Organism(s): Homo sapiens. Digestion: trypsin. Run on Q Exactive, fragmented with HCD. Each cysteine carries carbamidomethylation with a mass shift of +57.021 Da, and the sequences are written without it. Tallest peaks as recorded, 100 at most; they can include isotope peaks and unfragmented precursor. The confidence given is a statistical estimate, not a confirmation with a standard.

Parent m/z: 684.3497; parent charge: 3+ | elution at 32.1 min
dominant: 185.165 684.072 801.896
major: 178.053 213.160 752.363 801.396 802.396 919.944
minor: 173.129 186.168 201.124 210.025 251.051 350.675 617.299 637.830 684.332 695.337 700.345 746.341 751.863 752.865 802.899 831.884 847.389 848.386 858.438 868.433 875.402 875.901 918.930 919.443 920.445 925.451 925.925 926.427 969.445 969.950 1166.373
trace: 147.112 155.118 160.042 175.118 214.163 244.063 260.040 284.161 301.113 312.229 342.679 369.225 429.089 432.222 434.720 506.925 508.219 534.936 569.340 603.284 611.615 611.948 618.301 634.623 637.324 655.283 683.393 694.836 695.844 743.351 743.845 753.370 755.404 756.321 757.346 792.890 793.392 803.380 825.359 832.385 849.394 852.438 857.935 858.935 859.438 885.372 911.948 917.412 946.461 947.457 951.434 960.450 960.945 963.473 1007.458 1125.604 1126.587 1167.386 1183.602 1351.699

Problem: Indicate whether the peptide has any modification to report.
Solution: Yes. On the peptide: dioxidation on M16.

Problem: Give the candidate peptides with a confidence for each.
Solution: IVAERPGTNSTGPAPM[+31.9898]APPR 90%

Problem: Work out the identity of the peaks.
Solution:
175.118 → y1 +R
369.225 → y3 +PP
603.284 → y5 +M[+31.9898]A
700.345 → y6 +P
350.675 → y6++
868.433 → y8 +PA
434.720 → y8++
925.451 → y9 +G
919.944 → y18++
213.160 → b2 +IV
569.340 → b5 +AER
1126.587 → b11
1183.602 → b12 +G
1351.699 → b14 +PA
185.165 → a2
186.168 → a2 isotope
214.163 → b2 isotope
920.445 → y18++ isotope

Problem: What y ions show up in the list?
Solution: y1, y3, y5, y6, y8, y9 and y18.

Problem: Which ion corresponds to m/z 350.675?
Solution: m/z 350.675 is assigned as y6++, that is, the last 6 residues (PMAPPR), charge 2+.

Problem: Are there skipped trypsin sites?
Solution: It has none.

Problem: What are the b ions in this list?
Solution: b2, b5, b11, b12 and b14.